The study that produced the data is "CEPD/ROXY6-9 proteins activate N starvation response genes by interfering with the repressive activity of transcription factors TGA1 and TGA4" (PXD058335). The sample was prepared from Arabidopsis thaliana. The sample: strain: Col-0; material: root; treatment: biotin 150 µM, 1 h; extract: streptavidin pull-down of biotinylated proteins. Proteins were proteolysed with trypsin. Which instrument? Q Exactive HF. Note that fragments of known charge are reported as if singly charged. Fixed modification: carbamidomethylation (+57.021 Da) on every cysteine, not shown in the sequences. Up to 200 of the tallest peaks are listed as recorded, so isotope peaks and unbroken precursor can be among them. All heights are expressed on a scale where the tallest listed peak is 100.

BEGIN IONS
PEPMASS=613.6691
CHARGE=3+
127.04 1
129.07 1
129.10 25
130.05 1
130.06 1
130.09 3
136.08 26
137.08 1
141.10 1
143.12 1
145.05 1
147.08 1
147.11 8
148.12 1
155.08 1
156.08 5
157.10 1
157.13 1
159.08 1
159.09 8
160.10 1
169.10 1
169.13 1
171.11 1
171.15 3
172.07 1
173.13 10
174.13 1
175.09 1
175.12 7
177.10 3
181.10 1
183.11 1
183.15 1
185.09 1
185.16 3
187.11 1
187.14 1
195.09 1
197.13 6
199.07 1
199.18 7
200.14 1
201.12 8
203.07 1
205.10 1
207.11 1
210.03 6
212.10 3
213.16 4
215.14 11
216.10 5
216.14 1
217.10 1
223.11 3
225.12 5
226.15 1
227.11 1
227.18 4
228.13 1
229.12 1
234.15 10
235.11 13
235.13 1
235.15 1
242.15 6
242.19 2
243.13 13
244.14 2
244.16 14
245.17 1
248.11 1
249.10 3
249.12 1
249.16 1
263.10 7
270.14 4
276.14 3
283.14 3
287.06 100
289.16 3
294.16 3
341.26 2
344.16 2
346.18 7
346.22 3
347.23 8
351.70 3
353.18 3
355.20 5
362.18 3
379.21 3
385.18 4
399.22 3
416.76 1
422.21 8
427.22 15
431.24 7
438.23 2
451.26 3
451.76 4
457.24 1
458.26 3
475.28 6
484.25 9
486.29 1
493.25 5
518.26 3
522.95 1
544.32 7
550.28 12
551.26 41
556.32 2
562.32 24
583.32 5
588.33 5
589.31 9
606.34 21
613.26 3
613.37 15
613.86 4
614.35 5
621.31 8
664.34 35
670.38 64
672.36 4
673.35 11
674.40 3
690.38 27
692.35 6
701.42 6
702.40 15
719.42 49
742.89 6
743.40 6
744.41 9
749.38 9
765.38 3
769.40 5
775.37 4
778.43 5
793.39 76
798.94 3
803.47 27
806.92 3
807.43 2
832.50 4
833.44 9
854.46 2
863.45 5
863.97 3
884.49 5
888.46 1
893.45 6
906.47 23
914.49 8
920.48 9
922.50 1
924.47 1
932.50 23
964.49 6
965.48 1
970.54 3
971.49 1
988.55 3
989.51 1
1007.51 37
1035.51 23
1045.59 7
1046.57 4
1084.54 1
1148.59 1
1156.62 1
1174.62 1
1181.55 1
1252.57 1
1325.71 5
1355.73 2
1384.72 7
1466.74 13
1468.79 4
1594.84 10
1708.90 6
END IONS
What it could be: {"QHLLNLISSYPSLEPK": 0.90, "QLHLNLISSYPSLEPK": 0.05}
Modifications: none
Chemical formula: C84H135N21O25
Error: -4.5 ppm
Source protein: Protein ELC (ELC, Q9LHG8)
Taxon: Arabidopsis thaliana
Stretches of unproven order: Q1-L3, L4-N5, P11-S12
Fragment ions for the leading candidate:
129.10 → y_1-H2O
130.09 → y_1-NH3
136.08 → Y immonium
137.08 → Y immonium 13C
147.11 → y_1
148.12 → y_1 13C
187.11 → y_3²⁺
226.15 → y_2-H2O
244.16 → y_2
245.17 → y_2 13C
248.11 → b_2-H2O
249.10 → b_2-NH3
351.70 → b_6-NH3²⁺
355.20 → y_3-H2O
362.18 → b_3-NH3
379.21 → b_3
416.76 → b_7²⁺
427.22 → internal-PSLE
451.26 → b_8-H2O²⁺
451.76 → b_8-NH3²⁺
486.29 → y_4
588.33 → b_5-H2O
589.31 → b_5-NH3
606.34 → b_5
670.38 → y_6
702.40 → b_6-NH3
719.42 → b_6
833.44 → y_7
920.48 → y_8
1007.51 → y_9